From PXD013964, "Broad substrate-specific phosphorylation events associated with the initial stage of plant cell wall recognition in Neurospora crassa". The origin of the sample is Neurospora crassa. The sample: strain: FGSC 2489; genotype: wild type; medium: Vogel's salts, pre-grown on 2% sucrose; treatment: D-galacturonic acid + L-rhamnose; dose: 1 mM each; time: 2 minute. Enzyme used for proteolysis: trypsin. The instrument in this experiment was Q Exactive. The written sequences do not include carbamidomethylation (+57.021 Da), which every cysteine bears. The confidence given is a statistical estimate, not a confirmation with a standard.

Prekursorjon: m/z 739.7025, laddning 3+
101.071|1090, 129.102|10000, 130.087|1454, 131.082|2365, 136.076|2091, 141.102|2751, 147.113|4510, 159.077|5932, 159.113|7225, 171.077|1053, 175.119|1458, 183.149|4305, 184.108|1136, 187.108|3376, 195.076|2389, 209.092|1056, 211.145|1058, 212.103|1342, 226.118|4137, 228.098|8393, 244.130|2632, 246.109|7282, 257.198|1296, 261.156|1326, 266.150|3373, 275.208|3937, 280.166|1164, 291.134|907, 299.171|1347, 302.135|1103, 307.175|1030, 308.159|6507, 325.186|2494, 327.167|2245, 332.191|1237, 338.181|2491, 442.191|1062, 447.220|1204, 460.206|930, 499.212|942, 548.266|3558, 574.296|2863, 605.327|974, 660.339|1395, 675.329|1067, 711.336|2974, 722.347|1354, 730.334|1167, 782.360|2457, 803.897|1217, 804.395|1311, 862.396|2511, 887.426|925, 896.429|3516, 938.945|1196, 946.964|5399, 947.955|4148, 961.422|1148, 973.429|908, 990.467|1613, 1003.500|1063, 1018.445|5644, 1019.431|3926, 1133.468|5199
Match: NPITGQSARPQNNFSSQDKK (confidence 90%)
Modifications: none; Molecular formula: C92H149N31O33; Mass error: -3.5 ppm; Explained intensity: 33%; Bond coverage: 7 of 19; Protein: LsmAD domain-containing protein (NCU05400, Q1K8R9); Protein positions: 75-94; Organism: Neurospora crassa; Stretches of unproven order: N1-P2, G5-Q6, S7-S15, S16-D18
Assigned peaks:
y1-H2O 129.102
b3-NH3 308.159
y17^2+ 946.964
y1 147.113
y2 275.208
y16^2+ 896.429
y3-NH3^2+ 187.108
b3 325.186
b2-NH3 195.076
y1-NH3 130.087
b2 212.103
y14^2+ isotope 804.395
y2-H2O 257.198
y14^2+ 803.897
a2 184.108
immonium Q 101.071
y6-NH3 675.329
y18^2+ 1003.500
b3-H2O 307.175
y5 605.327
y16-H2O^2+ 887.426